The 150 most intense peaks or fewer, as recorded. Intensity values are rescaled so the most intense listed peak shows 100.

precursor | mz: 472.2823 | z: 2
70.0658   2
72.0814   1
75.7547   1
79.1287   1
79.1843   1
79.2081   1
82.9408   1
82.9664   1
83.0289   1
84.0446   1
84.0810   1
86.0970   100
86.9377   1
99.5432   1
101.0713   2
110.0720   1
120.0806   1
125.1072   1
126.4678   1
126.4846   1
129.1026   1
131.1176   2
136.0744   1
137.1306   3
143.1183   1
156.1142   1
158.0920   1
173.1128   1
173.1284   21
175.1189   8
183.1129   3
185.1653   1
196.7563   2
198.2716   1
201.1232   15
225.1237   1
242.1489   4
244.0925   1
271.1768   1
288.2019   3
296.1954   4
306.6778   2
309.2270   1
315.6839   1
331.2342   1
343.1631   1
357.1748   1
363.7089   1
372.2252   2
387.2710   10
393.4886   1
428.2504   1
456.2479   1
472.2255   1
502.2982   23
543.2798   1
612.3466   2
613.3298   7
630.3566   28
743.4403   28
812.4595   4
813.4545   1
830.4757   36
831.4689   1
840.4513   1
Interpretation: ISLQDVIR (confidence 0.99)
Mods: none
Calculated mass: 942.5498 Da
Error: +0.2 ppm
Explained intensity: 92%
Cleavages seen: 7 of 7
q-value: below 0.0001
From protein: Uncharacterized protein (SMACR_08388, A0A8S8ZSR2)
Protein positions: 164-171
Organism: Sordaria macrospora
Observed mass: 942.550 Da
Peak labels: 72.0814 = Imm-V | 84.0446 = Imm-Q-NH3 | 86.0970 = Imm-L/I | 101.0713 = Imm-Q | 158.0920 = y(1)-NH3 | 173.1284 = a(2) | 175.1189 = y(1) | 183.1129 = b(2)-H2O | 201.1232 = b(2) | 242.1489 = int. LQ | 244.0925 = int. QD | 271.1768 = y(2)-NH3 | 288.2019 = y(2) | 296.1954 = b(3)-H2O | 306.6778 = y(5)-H2O(2+) | 315.6839 = y(5)(2+) | 343.1631 = int. QDV | 357.1748 = int. LQD | 363.7089 = y(6)-NH3(2+) | 372.2252 = y(6)(2+) | 387.2710 = y(3) | 456.2479 = int. LQDV | 502.2982 = y(4) | 612.3466 = y(5)-H2O | 613.3298 = y(5)-NH3 | 630.3566 = y(5) | 743.4403 = y(6) | 812.4595 = y(7)-H2O | 830.4757 = y(7)

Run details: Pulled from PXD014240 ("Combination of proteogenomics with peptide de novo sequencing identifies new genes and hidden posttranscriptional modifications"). The biological material was derived from Sordaria macrospora. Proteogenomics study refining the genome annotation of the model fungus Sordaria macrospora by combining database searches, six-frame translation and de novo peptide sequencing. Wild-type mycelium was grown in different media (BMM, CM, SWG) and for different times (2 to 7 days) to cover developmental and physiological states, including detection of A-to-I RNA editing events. Experimental condition: strain: R19027 (wild type); genotype: wild type; genome: PRJNA391581; material: mycelium; time: 7 days; medium: BMM liquid medium; method: trypsin digestion, pH 8. Peptides were generated by digestion with trypsin.